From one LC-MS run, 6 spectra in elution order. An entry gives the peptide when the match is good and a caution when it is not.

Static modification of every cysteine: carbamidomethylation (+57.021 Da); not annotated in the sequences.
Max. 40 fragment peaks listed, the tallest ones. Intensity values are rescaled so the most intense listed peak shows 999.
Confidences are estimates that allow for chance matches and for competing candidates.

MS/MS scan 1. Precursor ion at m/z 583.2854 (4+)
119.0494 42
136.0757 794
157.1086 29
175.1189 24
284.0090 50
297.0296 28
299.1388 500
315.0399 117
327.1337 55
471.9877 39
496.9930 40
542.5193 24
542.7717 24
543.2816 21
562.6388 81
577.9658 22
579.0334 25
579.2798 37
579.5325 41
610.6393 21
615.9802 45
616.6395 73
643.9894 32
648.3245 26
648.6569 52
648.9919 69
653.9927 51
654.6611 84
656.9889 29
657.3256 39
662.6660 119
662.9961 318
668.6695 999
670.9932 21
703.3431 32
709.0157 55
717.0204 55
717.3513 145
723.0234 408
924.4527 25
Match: YYGTSMHERVNRTERQFR [0.90]
Molecular formula: C99H152N34O30S | Explained intensity: 64% | Source protein: Carnosine N-methyltransferase (CARNMT1, Q8N4J0) | Position in protein: 75-92
Ion assignments:
y1: 175.1189
y14^3: 615.9802
y16^3: 668.6695
y17^3: 723.0234
y17^4: 542.5193
b2: 327.1337
y1-H2O: 157.1086
a2: 299.1388
p-NH3^4: 579.0334
imm Y: 136.0757
y17^4 13C: 542.7717
p-NH3^4 13C: 579.2798
p-NH3^4 13C2: 579.5325

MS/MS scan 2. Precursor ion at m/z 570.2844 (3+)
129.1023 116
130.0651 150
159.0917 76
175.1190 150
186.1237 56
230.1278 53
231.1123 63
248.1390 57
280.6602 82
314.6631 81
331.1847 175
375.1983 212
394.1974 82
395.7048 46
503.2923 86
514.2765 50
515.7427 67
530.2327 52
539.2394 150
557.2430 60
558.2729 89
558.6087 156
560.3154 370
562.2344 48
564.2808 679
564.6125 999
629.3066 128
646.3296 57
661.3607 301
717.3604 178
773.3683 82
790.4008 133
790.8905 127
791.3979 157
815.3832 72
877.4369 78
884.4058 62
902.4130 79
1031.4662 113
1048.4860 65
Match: QFVRDWSETGKAER [0.99]
Molecular formula: C74H113N23O24 | Explained intensity: 81% | Source protein: Carnosine N-methyltransferase (CARNMT1, Q8N4J0) | Position in protein: 164-177
Ion assignments:
y1: 175.1190
y4: 503.2923
y5: 560.3154
y5^2: 280.6602
y6: 661.3607
y6^2: 331.1847
y7: 790.4008
y7^2: 395.7048
y8: 877.4369
y12^2: 717.3604
y13^2: 790.8905
b3: 375.1983
b5: 646.3296
b8: 1048.4860
y7-NH3: 773.3683
b4-NH3: 514.2765
b5-NH3: 629.3066
b5-H2O^2: 314.6631
b6-NH3: 815.3832
b7-NH3: 902.4130
b8-NH3: 1031.4662
b8-H2O^2: 515.7427
a2: 248.1390
p-H2O^3: 564.2808
p-NH3^3: 564.6125
GK internal: 186.1237
imm W: 159.0917
y13^2 13C: 791.3979

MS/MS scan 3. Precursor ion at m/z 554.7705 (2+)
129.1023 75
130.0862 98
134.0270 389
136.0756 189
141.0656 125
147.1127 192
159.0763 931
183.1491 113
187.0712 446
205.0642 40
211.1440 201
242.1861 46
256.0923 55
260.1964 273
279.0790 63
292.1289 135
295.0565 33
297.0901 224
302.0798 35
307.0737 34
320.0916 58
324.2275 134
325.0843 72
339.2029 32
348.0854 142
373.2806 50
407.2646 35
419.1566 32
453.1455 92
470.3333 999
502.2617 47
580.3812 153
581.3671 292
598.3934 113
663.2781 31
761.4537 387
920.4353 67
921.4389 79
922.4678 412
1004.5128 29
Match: DACYQPIIK isolated at M+1 [0.70]; or DACYQ[Deamidated]PIIK [0.15]
Either deamidation, or the instrument picked a heavier isotope.
Source protein: Carnosine N-methyltransferase (CARNMT1, Q8N4J0) | Position in protein: 178-186
Ion assignments (top candidate):
y1: 147.1127
y2: 260.1964
y3: 373.2806
y4: 470.3333
y5: 598.3934
y6: 761.4537
b2: 187.0712
y1-H2O: 129.1023
y1-NH3: 130.0862
y2-H2O: 242.1861
y5-NH3: 581.3671
a2: 159.0763
PI-CO internal: 183.1491
PI internal: 211.1440
YQ internal: 292.1289
PII internal: 324.2275
QPI internal: 339.2029
YQPI internal: 502.2617
imm Y: 136.0756

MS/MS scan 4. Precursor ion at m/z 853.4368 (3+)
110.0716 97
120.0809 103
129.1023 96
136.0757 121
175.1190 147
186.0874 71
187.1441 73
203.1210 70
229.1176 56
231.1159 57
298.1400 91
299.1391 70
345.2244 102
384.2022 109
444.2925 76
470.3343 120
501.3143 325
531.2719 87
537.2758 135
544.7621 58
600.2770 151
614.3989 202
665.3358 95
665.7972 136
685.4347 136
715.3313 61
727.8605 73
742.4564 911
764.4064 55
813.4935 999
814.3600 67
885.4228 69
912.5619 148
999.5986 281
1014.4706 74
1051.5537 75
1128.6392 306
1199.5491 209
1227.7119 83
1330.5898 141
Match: VFHFPEQEGQMVESVAGALGVGLR isolated at M+1 [0.90]
Molecular formula: C114H177N31O34S | Explained intensity: 83% | Source protein: Paraneoplastic antigen-like protein 6A (PNMA6A, P0CW24) | Position in protein: 108-131
Ion assignments:
y1: 175.1190
y3: 345.2244
y4: 444.2925
y5: 501.3143
y6: 614.3989
y7: 685.4347
y8: 742.4564
y9: 813.4935
y10: 912.5619
y11: 999.5986
y12: 1128.6392
y13: 1227.7119
b3: 384.2022
b4: 531.2719
b7: 885.4228
b8: 1014.4706
b10: 1199.5491
b10^2: 600.2770
b11: 1330.5898
b11^2: 665.7972
b12^2: 715.3313
b14-H2O^2: 814.3600
GQ internal: 186.0874
MV-CO internal: 203.1210
VE internal: 229.1176
MV internal: 231.1159
imm H: 110.0716
imm F: 120.0809

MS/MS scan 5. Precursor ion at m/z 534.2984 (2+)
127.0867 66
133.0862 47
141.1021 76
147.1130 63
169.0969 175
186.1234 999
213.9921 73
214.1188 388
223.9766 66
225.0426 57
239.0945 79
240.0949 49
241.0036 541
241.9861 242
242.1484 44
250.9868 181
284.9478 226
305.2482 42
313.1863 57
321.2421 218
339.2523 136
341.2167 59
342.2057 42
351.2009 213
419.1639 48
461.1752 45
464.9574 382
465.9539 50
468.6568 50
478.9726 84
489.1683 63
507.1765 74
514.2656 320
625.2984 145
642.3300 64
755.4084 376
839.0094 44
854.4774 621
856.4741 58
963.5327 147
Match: NVVLQYGFK [0.99]
Molecular formula: C51H78N12O13 | Explained intensity: 50% | Source protein: Carnosine N-methyltransferase (CARNMT1, Q8N4J0) | Position in protein: 366-374
Ion assignments:
y1: 147.1130
y3: 351.2009
y4: 514.2656
y5: 642.3300
y6: 755.4084
y7: 854.4774
b2: 214.1188
b3: 313.1863
y5-NH3: 625.2984
a2: 186.1234
LQ internal: 242.1484
VLQ internal: 341.2167

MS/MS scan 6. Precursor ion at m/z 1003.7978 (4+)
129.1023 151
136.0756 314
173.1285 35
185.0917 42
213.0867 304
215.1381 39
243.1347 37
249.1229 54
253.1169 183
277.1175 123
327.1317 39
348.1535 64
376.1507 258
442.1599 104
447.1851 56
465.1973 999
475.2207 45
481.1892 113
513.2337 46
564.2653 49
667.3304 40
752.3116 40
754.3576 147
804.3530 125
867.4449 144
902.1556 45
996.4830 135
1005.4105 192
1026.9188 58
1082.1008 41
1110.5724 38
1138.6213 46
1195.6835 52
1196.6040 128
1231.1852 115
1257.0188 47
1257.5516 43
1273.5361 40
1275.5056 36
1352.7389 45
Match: ILKPGGIWINLGPLLYHFENLANELSIELSYEDIK [0.60]
Ion assignments:
y5: 667.3304
y6: 754.3576
y7: 867.4449
y8: 996.4830
y10: 1196.6040
b20^2: 1138.6213
y1-H2O: 129.1023
imm Y: 136.0756

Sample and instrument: Organism(s): Homo sapiens. Cleaved with trypsin. For these spectra the fragmentation method was HCD.